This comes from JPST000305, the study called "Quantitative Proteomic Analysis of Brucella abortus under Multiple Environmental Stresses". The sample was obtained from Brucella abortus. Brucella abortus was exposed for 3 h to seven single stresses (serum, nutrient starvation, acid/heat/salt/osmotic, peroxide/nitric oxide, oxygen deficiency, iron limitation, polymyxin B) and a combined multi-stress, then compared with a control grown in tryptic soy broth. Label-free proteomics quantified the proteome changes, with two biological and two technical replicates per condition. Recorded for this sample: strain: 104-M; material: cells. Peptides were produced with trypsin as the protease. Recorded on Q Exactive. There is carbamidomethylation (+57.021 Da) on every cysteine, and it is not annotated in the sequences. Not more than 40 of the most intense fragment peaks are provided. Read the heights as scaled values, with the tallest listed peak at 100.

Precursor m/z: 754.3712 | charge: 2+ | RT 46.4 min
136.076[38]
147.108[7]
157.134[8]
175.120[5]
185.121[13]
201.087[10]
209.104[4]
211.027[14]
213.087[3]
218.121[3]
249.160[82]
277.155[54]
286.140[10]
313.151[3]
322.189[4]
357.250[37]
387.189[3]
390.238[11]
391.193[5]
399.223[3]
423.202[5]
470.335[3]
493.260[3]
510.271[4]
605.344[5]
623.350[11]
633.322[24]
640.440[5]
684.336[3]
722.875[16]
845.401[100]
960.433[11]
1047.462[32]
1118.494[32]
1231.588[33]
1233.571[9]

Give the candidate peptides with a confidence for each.
YILASDPDLESER, secure, 99%

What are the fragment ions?
* 845.401 = y7
* 249.160 = a2
* 277.155 = b2
* 136.076 = immonium Y
* 1231.588 = y11
* 1118.494 = y10
* 1047.462 = y9
* 633.322 = y5
* 390.238 = b3
* 960.433 = y8
* 391.193 = y3
* 423.202 = y7^2
* 175.120 = y1
* 213.087 = int(DP)
* 387.189 = int(LASD)

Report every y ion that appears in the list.
y1, y3, y5, y7, y8, y9, y10 and y11.